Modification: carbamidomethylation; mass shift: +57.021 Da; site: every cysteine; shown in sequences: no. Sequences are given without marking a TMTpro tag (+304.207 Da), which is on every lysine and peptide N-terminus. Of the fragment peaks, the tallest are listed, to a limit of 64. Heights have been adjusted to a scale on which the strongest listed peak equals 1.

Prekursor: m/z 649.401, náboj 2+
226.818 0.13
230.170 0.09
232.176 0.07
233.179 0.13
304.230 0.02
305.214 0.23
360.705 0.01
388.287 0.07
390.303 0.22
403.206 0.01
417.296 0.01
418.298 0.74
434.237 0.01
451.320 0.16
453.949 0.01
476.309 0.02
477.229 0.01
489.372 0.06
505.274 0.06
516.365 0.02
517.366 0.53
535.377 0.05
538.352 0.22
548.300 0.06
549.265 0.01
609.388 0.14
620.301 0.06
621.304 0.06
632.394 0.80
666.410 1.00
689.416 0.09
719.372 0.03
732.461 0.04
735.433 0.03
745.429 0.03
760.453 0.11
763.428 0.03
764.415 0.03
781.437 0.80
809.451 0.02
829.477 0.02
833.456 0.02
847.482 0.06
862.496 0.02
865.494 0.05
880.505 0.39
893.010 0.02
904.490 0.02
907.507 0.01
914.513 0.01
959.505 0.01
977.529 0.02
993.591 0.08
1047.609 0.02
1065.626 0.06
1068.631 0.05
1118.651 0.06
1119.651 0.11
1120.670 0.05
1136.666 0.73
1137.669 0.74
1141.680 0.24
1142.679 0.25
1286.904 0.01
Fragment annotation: y4 666.410 | b3 632.394 | y5 781.437 | b1 418.298 | b2 517.366 | y6 880.505 | cleaved tag 305.214 | a1 390.303 | y2 538.352 | y1 451.320 | y3 609.388 | b5 760.453 | b4 689.416 | a2 489.372 | b6 847.482 | a5 732.461 | y5-H2O 763.428 | y5-NH3 764.415 | b6-H2O 829.477 | y6-H2O 862.496
Match: LVDGASK (prob. 0.99)
Mods: only the fixed ones | Molecular formula: C45[13C]14H102N10[15N]4O17 | Monoisotopic mass: 1296.7898 Da | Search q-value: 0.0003

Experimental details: Proteins were proteolysed with trypsin. The spectra were recorded on Orbitrap Fusion Lumos.